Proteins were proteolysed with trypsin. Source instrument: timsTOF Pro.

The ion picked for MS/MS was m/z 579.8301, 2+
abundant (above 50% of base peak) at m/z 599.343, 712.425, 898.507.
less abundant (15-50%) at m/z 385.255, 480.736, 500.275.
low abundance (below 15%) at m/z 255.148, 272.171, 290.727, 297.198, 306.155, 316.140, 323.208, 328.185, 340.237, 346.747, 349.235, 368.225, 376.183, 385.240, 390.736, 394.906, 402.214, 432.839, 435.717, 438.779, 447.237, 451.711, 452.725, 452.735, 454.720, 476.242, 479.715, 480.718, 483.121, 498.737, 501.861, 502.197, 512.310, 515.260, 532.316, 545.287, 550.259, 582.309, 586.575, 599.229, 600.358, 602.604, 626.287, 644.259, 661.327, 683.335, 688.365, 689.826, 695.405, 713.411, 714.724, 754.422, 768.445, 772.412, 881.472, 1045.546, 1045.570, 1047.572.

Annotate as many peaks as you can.
y2 +PR 272.17, y3 +I 385.26, y4 +D 500.28, y5 +V 599.34, y6 +L 712.43, y7 +W 898.51, y8 +F 1045.57, b3 +IFW 447.24, y2-NH3 255.15, y3-NH3 368.23, y5-NH3 582.31, y6-NH3 695.41, y7-NH3 881.47, LVD internal 328.19

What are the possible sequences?
IFWLVDIPR (confidence 99%)

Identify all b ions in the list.
b3.

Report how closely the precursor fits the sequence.
The error is -12.1 ppm, given a calculated m/z of 579.8371.

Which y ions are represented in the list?
y2, y3, y4, y5, y6, y7 and y8.

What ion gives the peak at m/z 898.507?
What appears at m/z 898.507 is y7, namely the last 7 residues (WLVDIPR), charge 1+.